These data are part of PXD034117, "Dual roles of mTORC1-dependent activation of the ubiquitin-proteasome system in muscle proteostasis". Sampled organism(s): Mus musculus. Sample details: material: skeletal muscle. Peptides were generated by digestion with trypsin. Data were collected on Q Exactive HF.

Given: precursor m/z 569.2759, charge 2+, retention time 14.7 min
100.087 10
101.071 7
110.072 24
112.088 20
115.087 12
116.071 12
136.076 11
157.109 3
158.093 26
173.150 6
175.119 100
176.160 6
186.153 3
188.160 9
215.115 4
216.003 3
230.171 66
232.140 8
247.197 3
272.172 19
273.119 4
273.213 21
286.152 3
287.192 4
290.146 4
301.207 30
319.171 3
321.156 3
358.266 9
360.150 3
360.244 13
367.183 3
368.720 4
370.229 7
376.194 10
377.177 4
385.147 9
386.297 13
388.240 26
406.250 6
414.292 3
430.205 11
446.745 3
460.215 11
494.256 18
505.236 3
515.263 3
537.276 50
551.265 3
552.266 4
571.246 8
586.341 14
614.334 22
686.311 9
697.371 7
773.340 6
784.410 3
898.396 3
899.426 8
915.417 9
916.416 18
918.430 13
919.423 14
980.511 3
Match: [+229.1629]-ASPEM[+15.9949]SDR
Match probability: 99%
Formula: C42[13C]4H77N12[15N]O18S | Intensity explained: 59% | Backbone bonds with an ion: 6 of 7 | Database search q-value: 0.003 | Species: Mus musculus
Peak annotations:
175.119  y(1)
290.146  y(2)
377.177  y(3)
301.207  b(1)
388.240  b(2)
614.334  b(4)
157.109  y(1)-H2O
158.093  y(1)-NH3
273.119  y(2)-NH3
360.150  y(3)-NH3
460.215  y(4)-CH4SO
686.311  y(6)-CH4SO
773.340  y(7)-CH4SO
370.229  b(2)-H2O
697.371  b(5)-CH4SO
784.410  b(6)-CH4SO
899.426  b(7)-CH4SO
273.213  a(1)
360.244  a(2)
586.341  a(4)
537.276  precursor-CH4SO 2+
112.088  imm(R-NH3)
230.171  tag ion